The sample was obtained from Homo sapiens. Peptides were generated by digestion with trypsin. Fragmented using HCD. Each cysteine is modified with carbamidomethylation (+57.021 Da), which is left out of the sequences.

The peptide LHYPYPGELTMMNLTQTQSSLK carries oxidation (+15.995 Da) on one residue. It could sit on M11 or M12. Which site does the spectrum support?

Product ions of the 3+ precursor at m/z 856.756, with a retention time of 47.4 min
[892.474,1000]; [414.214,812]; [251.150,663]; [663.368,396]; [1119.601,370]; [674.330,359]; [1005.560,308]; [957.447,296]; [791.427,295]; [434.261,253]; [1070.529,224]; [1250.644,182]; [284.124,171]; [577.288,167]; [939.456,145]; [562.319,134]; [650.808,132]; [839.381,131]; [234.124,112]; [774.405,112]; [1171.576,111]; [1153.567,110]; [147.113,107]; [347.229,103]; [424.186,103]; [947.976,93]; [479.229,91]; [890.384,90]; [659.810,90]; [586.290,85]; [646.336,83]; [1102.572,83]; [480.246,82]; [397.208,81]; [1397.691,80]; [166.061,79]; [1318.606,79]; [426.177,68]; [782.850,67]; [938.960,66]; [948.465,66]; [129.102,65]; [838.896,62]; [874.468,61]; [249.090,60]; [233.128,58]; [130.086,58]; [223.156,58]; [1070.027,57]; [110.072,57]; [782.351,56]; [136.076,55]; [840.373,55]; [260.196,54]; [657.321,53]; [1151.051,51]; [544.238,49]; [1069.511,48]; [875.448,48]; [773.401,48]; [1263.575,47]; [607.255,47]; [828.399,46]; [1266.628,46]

Answer: M11 (LHYPYPGELTM(+15.99)MNLTQTQSSLK). Compatible with b11++ at 659.810, y11 at 1250.644 and b11 at 1318.606: M11. Not compatible: M12.

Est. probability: 0.99
Peak annotations:
892.47: y8
414.21: b3
251.15: b2
663.37: y6
1119.60: y10
674.33: b5
1005.56: y9
957.45: b8
791.43: y7
434.26: y4
1070.53: b9
1250.64: y11
284.12: int PGE
577.29: b10-H2O++
939.46: y17-NH3++
562.32: y5
650.81: b11-H2O++
774.41: y7-NH3
1171.58: b10
1153.57: b10-H2O
147.11: y1
347.23: y3
424.19: int YPY
947.98: y17++
479.23: b8++
659.81: b11++
586.29: b10++
646.34: y6-NH3
1102.57: y10-NH3
397.21: int PGEL
1397.69: y12
1318.61: b11
782.85: b13++ M+1
938.96: y17-H2O++
129.10: y1-H2O
838.90: b14++
874.47: y8-H2O
249.09: int TM(+15.99)
130.09: y1-NH3
223.16: a2
110.07: imm. H
782.35: b13++
136.08: imm. Y
260.20: y2
657.32: int PYPGEL
1151.05: y20-NH3++
544.24: int PYPGE
1069.51: y19-NH3++
875.45: y8-NH3
828.40: b7